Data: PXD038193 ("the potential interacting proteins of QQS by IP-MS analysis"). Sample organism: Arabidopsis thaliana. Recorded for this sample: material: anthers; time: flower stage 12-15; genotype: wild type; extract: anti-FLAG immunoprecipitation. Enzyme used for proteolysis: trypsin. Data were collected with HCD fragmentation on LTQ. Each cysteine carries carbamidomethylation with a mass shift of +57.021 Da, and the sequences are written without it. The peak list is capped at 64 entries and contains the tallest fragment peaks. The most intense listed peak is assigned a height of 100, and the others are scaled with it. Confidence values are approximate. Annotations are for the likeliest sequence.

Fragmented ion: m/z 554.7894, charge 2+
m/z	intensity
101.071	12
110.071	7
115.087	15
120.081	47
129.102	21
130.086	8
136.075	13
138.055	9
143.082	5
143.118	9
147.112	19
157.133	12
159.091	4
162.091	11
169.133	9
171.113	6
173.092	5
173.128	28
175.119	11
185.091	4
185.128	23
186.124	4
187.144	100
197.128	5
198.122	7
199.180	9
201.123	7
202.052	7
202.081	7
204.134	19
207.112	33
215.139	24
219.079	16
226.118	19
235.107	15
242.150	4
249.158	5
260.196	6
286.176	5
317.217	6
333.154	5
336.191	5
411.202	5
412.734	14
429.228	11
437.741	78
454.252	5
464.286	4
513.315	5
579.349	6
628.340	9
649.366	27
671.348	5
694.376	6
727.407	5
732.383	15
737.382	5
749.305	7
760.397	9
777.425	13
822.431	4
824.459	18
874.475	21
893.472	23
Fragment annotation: imm Q = 101.071; imm F = 120.081; y1-H2O = 129.102; y1-NH3 = 130.086; y1 = 147.112; y2-H2O = 186.124; y2 = 204.134; a2 = 207.112; b2 = 235.107; y3 = 317.217; internal-GQF = 333.154; y8-NH3^2 = 429.228; y8^2 = 437.741; y4 = 464.286; y6 = 649.366; internal-PQGQFL = 671.348; y7-NH3 = 760.397; y7 = 777.425; y8 = 874.475
Putative IDs:
1. FSPQGQFLGK (confidence 0.90)
Modifications: none | Precursor mass error: -6.4 ppm | Intensity explained: 41% | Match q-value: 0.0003 | Neutral mass: 1107.564 Da | Cleavage: one end was not made by the enzyme | Residues the ladder does not order: F1-S2, G5-Q6